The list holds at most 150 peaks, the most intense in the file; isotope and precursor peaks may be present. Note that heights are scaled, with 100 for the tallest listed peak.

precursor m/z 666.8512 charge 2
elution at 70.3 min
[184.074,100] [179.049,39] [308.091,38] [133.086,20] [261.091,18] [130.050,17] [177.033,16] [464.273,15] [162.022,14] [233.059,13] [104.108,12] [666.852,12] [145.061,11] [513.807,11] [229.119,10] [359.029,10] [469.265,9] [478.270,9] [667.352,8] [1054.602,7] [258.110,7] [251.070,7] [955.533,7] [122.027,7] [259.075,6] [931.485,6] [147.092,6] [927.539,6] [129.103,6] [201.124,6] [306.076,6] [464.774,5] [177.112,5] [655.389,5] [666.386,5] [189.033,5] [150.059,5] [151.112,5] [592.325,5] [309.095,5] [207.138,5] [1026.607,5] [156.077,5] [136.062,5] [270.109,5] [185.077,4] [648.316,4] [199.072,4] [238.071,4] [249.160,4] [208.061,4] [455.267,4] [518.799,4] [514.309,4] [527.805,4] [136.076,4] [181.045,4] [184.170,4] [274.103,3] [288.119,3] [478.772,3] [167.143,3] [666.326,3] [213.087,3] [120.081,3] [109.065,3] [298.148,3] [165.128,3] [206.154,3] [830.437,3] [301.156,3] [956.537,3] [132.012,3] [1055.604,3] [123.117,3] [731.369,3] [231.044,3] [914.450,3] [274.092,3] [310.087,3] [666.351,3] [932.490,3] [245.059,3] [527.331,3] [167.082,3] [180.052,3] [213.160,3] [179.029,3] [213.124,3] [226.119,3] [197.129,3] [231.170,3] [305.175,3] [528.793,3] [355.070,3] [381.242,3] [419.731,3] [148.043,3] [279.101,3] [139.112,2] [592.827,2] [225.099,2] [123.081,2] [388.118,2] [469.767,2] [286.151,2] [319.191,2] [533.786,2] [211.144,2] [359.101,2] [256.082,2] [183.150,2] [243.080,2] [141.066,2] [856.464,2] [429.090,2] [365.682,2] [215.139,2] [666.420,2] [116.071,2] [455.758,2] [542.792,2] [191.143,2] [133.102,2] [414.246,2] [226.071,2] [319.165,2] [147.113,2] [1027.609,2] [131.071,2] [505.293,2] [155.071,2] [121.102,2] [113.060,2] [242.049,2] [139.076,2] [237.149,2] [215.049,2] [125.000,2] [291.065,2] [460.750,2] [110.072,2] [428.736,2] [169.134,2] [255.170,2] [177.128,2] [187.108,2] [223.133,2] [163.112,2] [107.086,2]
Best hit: (+42.01)-SRKIQGGSVVEM (99%)
Elemental formula: C55H97N17O19S
Theoretical neutral mass: 1331.6867 Da
Matched intensity: 19%
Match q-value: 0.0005
Source protein: Isocitrate dehydrogenase [NADP] cytoplasmic (Idh1, O88844)
Explained peaks: 130.050 [b1]; 150.059 [y1]; 261.091 [y2-H2O]; 279.101 [y2]; 286.151 [b2]; 414.246 [b3]; 419.731 [b8-H2O 2+]; 428.736 [b8 2+]; 469.265 [b9-H2O 2+]; 469.767 [b9-H2O 2+ isotope]; 478.270 [b9 2+]; 478.772 [b9 2+ isotope]; 518.799 [b10-H2O 2+]; 527.331 [b4]; 527.805 [b10 2+]; 592.325 [b11 2+]; 592.827 [b11 2+ isotope]; 655.389 [b5]; 666.852 [parent 2+]; 667.352 [parent 2+ isotope]; 856.464 [b8]; 927.539 [a9]; 955.533 [b9]; 956.537 [b9 isotope]; 1026.607 [a10]; 1027.609 [a10 isotope]; 1054.602 [b10]; 1055.604 [b10 isotope]

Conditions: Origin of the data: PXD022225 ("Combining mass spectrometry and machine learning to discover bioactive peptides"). Sample: Mus musculus. Sample conditions: material: liver; strain: C57BL/KS; genotype: Lepr db/+; health: lean control; time: age 15 weeks. Proteolytic digestion was not part of the sample preparation. Note that fragmentation was by HCD.